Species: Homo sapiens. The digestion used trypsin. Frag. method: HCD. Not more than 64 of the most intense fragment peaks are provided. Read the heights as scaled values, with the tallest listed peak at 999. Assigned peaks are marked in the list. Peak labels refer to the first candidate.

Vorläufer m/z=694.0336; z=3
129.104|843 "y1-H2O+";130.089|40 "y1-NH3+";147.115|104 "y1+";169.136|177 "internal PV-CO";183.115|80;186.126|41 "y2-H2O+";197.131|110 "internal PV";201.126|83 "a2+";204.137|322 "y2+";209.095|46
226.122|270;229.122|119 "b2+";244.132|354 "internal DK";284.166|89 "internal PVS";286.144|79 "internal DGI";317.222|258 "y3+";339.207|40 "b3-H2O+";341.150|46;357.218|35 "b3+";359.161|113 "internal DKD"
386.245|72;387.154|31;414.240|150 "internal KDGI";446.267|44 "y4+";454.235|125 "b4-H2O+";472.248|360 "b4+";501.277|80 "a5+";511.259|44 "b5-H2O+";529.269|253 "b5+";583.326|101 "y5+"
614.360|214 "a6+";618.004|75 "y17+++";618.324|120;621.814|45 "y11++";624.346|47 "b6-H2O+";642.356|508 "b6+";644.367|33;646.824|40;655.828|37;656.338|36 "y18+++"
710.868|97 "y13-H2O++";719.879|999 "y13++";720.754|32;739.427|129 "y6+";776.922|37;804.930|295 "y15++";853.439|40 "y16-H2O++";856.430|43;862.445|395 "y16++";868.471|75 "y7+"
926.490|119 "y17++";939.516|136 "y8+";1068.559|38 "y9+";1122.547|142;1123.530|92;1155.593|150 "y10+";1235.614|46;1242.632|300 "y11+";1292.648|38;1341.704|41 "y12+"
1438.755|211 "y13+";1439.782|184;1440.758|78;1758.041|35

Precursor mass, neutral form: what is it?
Neutral mass: 2079.079 Da; formula: (m/z − 1.00728) × 3.

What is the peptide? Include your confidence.
1. LDKDGIPVSSEAERHELGK	high, 99%